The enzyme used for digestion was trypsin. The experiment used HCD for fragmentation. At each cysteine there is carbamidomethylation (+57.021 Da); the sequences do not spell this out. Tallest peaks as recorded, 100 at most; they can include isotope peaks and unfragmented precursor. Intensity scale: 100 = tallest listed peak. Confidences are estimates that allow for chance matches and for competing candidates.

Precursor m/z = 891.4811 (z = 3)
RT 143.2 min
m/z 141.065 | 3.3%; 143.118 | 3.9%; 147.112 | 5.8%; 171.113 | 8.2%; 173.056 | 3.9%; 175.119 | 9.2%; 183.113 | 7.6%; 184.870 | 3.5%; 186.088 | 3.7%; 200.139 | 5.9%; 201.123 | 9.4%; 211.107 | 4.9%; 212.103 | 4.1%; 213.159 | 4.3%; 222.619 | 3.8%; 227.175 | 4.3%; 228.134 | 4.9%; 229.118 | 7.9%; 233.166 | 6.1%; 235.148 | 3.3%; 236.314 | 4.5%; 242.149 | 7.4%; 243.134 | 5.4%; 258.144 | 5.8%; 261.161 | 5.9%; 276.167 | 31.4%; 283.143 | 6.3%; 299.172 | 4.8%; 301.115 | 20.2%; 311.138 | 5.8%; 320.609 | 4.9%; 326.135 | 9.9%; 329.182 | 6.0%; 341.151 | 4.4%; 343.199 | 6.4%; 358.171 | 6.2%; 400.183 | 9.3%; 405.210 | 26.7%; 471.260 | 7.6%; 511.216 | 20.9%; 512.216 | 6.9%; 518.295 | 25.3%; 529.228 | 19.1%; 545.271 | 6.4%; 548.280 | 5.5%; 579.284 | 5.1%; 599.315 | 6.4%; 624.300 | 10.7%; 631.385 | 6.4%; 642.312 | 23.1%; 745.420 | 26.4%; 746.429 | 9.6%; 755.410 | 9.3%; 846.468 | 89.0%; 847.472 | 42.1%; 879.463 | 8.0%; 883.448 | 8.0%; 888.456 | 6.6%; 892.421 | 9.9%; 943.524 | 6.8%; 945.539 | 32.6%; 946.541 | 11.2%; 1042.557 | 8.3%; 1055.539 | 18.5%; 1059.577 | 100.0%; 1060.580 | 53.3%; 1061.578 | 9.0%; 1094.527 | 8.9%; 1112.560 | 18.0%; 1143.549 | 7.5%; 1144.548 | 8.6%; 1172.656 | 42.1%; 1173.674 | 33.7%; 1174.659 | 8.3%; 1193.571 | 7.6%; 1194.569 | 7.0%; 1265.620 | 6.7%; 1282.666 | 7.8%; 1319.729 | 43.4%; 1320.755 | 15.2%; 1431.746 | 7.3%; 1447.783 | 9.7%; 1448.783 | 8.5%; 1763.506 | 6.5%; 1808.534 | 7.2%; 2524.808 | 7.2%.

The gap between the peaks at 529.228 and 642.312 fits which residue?
For a gap of 113.084, the match is leucine or isoleucine (L/I), with residue mass 113.084.

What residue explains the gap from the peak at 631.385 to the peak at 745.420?
The separation is 114.035, consistent with asparagine (N) at residue mass 114.043.

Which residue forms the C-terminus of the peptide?
Arginine, written R.

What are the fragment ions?
y1 +R: 175.119
y2 +T: 276.167
y3 +E: 405.210
y4 +L: 518.295
y5 +I: 631.385
y6 +N: 745.420
y7 +T: 846.468
y8 +V: 945.539
y9 +N: 1059.577
y10 +L: 1172.656
y11 +F: 1319.729
y12 +Q: 1447.783
b2 +EV: 229.118
b5 +DGQ: 529.228
b6 +I: 642.312
b8 +IQ: 883.448
b10 +TA: 1055.539
b11 +G: 1112.560
y9-NH3: 1042.557
b2-H2O: 211.107
b3-H2O: 326.135
b5-H2O: 511.216
b6-H2O: 624.300
a2: 201.123
int GL-CO: 143.118
int GL: 171.113
int DG: 173.056
int GQ: 186.088
int LN-CO: 200.139
int II: 227.175
int LN: 228.134
int FL-CO: 233.166
int QI: 242.149
int LE: 243.134
int FL: 261.161
int GQI: 299.172
int DGQ: 301.115
int TNI: 329.182
int IQT: 343.199
int QTAG: 358.171
int VDGQ: 400.183
b5-H2O M+1: 512.216
y6 M+1: 746.429
y7 M+1: 847.472
y8 M+1: 946.541
y9 M+1: 1060.580
y9 M+2: 1061.578
y12 M+1: 1448.783

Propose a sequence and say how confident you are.
EVDGQIIQTAGLQFLNVTNILETR [almost certain]